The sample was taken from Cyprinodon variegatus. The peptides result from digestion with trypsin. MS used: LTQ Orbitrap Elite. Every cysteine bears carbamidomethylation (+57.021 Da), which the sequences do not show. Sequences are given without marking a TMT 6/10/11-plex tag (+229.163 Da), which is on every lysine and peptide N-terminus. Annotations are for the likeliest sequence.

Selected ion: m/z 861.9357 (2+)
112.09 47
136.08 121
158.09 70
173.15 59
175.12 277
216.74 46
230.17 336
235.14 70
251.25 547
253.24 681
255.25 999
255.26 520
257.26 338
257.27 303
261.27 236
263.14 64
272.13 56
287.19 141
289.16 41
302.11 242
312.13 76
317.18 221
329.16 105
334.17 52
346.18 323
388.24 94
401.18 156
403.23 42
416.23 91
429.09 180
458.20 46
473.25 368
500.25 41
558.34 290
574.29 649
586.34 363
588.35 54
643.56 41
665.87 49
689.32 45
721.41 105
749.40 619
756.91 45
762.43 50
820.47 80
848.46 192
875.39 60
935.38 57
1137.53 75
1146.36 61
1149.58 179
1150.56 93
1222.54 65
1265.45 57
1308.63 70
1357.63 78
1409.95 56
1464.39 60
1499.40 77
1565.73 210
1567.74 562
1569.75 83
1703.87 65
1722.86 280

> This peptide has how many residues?
13 residues.

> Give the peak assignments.
175.12,y_1 +R
289.16,y_2 +N
346.18,y_3 +G
574.29,y_5 +VE
689.32,y_6 +D
875.39,y_7 +W
1137.53,y_9 +YV
287.19,b_1 +G
416.23,b_2 +E
473.25,b_3 +G
586.34,b_4 +I
749.40,b_5 +Y
848.46,b_6 +V
1149.58,b_8 +WD
158.09,y_1-NH3
272.13,y_2-NH3
329.16,y_3-NH3
458.20,y_4-NH3
388.24,a_2
558.34,a_4
721.41,a_5
820.47,a_6
1722.86,precursor
334.17,int. GIY
401.18,int. VWD
500.25,int. VWDV
112.09,imm R-NH3
136.08,imm Y
230.17,tag ion

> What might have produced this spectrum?
GEGIYVWDVEGNR
Confidence: very high
Close rivals: none close